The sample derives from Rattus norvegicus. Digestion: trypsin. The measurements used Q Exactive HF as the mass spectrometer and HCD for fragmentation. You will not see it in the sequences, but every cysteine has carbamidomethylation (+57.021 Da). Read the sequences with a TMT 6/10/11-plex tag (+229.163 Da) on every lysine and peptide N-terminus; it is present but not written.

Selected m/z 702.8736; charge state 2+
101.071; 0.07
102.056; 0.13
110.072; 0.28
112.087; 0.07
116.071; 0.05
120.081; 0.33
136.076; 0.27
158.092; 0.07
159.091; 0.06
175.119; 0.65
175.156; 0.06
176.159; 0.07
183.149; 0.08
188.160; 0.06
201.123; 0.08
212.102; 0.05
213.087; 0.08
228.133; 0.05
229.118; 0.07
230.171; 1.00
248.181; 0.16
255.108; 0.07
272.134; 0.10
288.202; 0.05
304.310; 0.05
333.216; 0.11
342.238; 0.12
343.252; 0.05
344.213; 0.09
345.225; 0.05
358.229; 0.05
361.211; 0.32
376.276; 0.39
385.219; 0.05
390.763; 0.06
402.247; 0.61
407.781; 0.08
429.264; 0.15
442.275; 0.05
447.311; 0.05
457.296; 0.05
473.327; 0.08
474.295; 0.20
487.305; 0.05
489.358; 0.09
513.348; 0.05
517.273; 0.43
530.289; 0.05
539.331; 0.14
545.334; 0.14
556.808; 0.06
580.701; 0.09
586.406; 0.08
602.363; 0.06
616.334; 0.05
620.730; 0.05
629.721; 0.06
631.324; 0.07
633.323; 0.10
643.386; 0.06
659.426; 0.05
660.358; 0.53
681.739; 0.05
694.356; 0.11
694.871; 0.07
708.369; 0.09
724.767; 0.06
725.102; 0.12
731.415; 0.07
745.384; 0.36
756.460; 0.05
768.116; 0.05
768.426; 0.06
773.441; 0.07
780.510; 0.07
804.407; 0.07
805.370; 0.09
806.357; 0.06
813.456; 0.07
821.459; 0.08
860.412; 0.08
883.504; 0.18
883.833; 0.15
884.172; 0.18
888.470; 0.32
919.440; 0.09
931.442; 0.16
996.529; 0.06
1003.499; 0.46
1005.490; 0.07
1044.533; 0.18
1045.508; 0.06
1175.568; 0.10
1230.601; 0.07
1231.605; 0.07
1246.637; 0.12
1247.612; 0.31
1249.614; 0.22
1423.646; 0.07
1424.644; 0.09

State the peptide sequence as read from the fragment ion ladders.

The precursor, m/z 702.8736 with charge state 2+, has neutral mass 1403.733 Da.

Series: y; read from: C-terminus; start: water plus a proton (19.018):
y1 175.119: +156.101 = R
y3 402.247: +227.128 = a mass that would fit A + R, or L/I + N, or Q + V
y4 517.273: +115.026 = D
y6 745.384: +228.111 = a mass that would fit D + L/I, or E + V, or M + P
y7 860.412: +115.028 = D
y8 931.442: +71.030 = A
y9 1044.533: +113.091 = L/I
Gap from the last y ion to MH+: 360.21 = M with the terminal +229.16

b ladder, starting at 1.007 for a proton, read from the N-terminus:
b1 361.211: +360.204 = M with the terminal +229.16
b2 474.295: +113.084 = L/I
b3 545.334: +71.039 = A
b4 660.358: +115.024 = D
b5 773.441: +113.083 = L/I
b6 888.470: +115.029 = D
b7 1003.499: +115.029 = D
From the end of the b ladder to the whole peptide (MH+, less water): 383.23 = a stretch that the mass alone does not identify

Partial sequence: MLADLDD<227.128>R. I and L are not distinguished.

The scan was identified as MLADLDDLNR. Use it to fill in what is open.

LN accounts for the 227.128 gap (calc. 227.127).
The peptide's calculated mass is 1403.728 Da.

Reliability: very strong
Marked peaks: immonium R-NH3 (112.087), y1-NH3 (158.092), y1 (175.119), cleaved tag (230.171), y2-NH3 (272.134), a1 (333.216), b1 (361.211), y3-NH3 (385.219), y3 (402.247), b2 (474.295), y4 (517.273), b3 (545.334), b4 (660.358), prec-NH3++ (694.356), y6 (745.384), b5 (773.441), y7 (860.412), b6 (888.470), y8 (931.442), b7 (1003.499), y9 (1044.533)